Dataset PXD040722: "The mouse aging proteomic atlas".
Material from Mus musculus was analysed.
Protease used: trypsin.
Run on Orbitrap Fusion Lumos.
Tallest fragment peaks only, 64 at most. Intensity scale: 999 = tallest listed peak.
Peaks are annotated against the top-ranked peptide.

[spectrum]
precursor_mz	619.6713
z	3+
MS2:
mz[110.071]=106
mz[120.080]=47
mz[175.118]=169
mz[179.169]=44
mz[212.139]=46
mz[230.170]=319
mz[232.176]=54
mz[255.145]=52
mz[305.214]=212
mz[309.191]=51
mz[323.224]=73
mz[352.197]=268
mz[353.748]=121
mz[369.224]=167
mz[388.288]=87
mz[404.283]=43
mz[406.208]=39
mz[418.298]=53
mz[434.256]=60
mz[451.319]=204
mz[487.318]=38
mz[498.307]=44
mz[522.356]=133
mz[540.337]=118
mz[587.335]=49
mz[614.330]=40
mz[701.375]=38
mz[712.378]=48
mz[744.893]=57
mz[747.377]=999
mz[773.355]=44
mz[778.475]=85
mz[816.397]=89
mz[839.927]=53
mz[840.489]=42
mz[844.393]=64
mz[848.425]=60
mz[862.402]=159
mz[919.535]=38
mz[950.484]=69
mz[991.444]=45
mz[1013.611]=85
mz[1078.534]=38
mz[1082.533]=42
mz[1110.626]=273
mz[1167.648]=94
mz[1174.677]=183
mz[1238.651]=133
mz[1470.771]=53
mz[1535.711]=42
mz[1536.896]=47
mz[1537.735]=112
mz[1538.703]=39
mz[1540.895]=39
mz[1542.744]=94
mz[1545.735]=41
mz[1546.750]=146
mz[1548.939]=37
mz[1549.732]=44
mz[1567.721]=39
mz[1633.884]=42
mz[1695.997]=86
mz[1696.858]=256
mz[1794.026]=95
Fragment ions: y1+ +R 175.118 | y3+ +PP 369.224 | y7+ 747.377 | y8+ +N(deam) 862.402 | y9+ +E 991.444 | y10++ +K(tmtpro) 712.378 | b1+ +(tmtpro)-E 434.256 | b3++ +K(tmtpro)E 498.307 | b4+ +N(deam) 1110.626 | b5+ +G 1167.648 | b7++ +FS 701.375 | b8++ +S 744.893 | y2-NH3+ 255.145 | y3-NH3+ 352.197 | y8-H2O+ 844.393 | b8-H2O+ 1470.771 | immonium F 120.080 | whole tag 305.214
Peptide candidates:
1) (tmtpro)-EK(tmtpro)EN(deam)GFSSPPR, confident, 99%
Precursor error: -0.2 ppm; Explained intensity: 43%; Bond coverage: 8 of 10; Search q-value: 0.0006; Source protein: DNA topoisomerase 1 (Top1, Q04750); Measured neutral mass: 1855.992 Da; Residues whose order the peaks leave open: F6-S7